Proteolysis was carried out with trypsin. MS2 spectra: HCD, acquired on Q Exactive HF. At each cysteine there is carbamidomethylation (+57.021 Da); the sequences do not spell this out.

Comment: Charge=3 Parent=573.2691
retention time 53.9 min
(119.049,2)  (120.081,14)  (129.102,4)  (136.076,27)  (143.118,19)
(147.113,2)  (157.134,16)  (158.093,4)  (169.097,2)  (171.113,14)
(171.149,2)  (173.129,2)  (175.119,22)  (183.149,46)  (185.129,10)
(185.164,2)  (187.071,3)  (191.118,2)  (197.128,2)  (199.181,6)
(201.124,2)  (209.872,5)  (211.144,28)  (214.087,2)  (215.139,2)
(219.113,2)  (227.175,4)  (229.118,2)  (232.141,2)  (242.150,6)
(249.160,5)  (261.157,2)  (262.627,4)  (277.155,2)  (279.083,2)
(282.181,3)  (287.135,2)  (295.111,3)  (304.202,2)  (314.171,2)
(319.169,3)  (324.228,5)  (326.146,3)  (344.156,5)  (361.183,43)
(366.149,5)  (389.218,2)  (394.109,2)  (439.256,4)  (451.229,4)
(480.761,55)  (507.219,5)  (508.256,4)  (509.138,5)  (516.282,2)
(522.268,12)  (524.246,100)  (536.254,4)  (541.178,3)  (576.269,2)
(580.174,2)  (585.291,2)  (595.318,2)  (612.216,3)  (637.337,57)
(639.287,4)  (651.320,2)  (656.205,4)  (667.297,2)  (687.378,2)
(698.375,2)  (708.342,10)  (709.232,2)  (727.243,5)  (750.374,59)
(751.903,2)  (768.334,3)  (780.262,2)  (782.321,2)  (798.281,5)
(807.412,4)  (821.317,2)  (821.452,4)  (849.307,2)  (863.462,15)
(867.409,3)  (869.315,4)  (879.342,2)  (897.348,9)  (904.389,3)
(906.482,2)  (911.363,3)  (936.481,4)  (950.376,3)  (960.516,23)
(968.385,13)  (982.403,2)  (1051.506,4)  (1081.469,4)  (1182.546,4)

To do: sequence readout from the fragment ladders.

Precursor at m/z 573.2691 and 3+, hence neutral mass 1716.785 Da.

y ladder, read from the C-terminal end, beginning with water plus a proton (19.018):
y1 175.119: +156.101 = R
y ion 361.183: +186.064 = a gap that may be W, or A + D, or E + G (this step gives no order)
y ion 524.246: +163.063 = Y
y ion 637.337: +113.091 = L/I
y ion 821.452: +184.115 = a gap that may be A + L/I (this step gives no order)
y ion 936.481: +115.029 = D
y ion 1051.506: +115.025 = D
y ion 1182.546: +131.040 = M
Intact peptide (MH+) less the final y ion: 535.25 = an open gap

Starting from a proton (1.007), the b series reads from the N-terminus:
b2 171.113: +170.106 = a gap that may be A + V, or G + L/I (this step gives no order)
b3 242.150: +71.037 = A
b4 389.218: +147.068 = F
b5 536.254: +147.036 = M(+15.99)
b6 667.297: +131.043 = M
b7 782.321: +115.024 = D
b8 897.348: +115.027 = D
b9 968.385: +71.037 = A
b10 1081.469: +113.084 = L/I

The steps fix <gap 170.106>AFM[Oxidation]MDDALLY<gap 186.064>R, where a mass stands for residues that they leave open. Any L could be I.

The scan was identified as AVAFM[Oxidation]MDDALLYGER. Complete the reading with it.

The gap of 170.106 is AV, calculated 170.106.
The gap of 186.064 is GE, calculated 186.064.
The peptide's calculated mass is 1716.785 Da.

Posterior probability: 0.98
Fragment assignments:
120.081  imm F
136.076  imm Y
143.118  a2
157.134  int AL-CO
158.093  y1-NH3
171.113  b2
175.119  y1
185.129  int AL
187.071  int DA
191.118  int AF-CO
199.181  int LL-CO
219.113  int AF
227.175  int LL
242.150  b3
249.160  int LY-CO
262.627  y4 2+
277.155  int LY
279.083  int M[Oxidation]M
287.135  y2-NH3
295.111  int FM[Oxidation]
319.169  y5 2+
344.156  y3-NH3
361.183  y3
366.149  int AFM[Oxidation]
389.218  b4
394.109  int M[Oxidation]MD
507.219  y4-NH3
508.256  a5
509.138  int M[Oxidation]MDD
524.246  y4
536.254  b5
541.178  int FM[Oxidation]MD
637.337  y5
667.297  b6
782.321  b7
821.452  y7
879.342  b8-H2O
897.348  b8
904.389  b9-CH4SO
936.481  y8
950.376  b9-H2O
968.385  b9
1051.506  y9
1081.469  b10
1182.546  y10